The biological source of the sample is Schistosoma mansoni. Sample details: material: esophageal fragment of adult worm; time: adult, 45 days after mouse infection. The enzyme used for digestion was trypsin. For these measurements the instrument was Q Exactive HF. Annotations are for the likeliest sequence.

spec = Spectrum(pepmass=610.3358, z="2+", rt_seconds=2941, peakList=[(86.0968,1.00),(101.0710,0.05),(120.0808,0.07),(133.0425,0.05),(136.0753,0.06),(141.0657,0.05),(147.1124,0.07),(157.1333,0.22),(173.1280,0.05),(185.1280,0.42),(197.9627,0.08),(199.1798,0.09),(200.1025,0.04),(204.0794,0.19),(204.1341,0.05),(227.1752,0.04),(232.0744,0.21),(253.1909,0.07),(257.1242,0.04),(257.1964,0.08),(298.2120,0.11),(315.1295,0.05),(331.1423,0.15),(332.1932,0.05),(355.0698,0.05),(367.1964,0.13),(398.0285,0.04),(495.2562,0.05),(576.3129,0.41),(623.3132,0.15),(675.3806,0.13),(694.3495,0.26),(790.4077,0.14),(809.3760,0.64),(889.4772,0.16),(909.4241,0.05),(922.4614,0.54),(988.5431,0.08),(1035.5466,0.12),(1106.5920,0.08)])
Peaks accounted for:
- L/I immonium, 86.0968
- Q immonium, 101.0710
- Y immonium, 136.0753
- y1+, 147.1124
- a2+, 157.1333
- b2+, 185.1280
- int. IL-CO, 199.1798
- int. AQ, 200.1025
- y2+, 204.1341
- int. IL, 227.1752
- int. GAQ, 257.1242
- b3+, 298.2120
- int. DAGA, 315.1295
- y3+, 367.1964
- y4+, 495.2562
- y6+, 623.3132
- y7+, 694.3495
- y8+, 809.3760
- y9+, 922.4614
- y10+, 1035.5466
Sequence: IAILDAGAQYGK
Assignment confidence: 0.99
Close rivals: none in contention
Modified residues: none; Theoretical neutral mass: 1218.6608 Da; Bond coverage: 9 of 11; Protein match: GMP synthase (glutamine-hydrolyzing) (G4M0Y0); Species: Schistosoma mansoni; Order not fixed by the main ion series: I1-A2, G7-A8
Looks chimeric with: C[Carbamidomethyl]AVVDVPFGGAK (2+, m/z 610.31): b2+ 232.0744, b3+ 331.1423, y4+ 332.1932, y6+ 576.3129, y7+ 675.3806, y8+ 790.4077, y9+ 889.4772, y10+ 988.5431